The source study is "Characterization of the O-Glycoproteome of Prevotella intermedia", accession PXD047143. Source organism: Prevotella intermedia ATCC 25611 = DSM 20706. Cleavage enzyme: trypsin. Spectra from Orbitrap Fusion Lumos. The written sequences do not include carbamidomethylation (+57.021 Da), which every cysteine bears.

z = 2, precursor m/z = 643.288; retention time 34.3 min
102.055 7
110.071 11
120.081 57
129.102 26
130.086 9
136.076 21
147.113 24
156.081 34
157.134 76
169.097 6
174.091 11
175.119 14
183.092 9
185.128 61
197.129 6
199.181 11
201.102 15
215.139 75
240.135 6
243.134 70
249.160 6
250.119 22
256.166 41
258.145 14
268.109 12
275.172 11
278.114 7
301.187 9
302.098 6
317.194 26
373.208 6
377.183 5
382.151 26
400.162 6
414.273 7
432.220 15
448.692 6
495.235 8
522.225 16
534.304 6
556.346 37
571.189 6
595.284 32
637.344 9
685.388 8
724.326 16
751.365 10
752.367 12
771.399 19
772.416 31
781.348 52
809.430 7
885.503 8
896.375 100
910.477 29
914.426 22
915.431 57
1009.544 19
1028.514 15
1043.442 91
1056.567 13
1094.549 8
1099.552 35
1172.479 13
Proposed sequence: LEFN(+0.98)GEYDAAR
How sure: 0.99
Modifications: deamidation on N4
Backbone bonds with an ion: 9 of 10
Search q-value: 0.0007
From protein: 4-hydroxy-tetrahydrodipicolinate synthase (dapA, A0A2M8M7C7)
Residues: 224-234
Species: Prevotella intermedia
Neutral mass: 1284.561 Da
Residues whose order the peaks leave open: none
Ion assignments: immonium E at 102.055, immonium F at 120.081, immonium Y at 136.076, y1 at 175.119, a2 at 215.139, b2 at 243.134, internal N(+0.98)GE at 302.098, y3 at 317.194, y4 at 432.220, y8++ at 448.692, y9++ at 522.225, y5 at 595.284, y6 at 724.326, y7 at 781.348, y8 at 896.375, y9 at 1043.442, y10 at 1172.479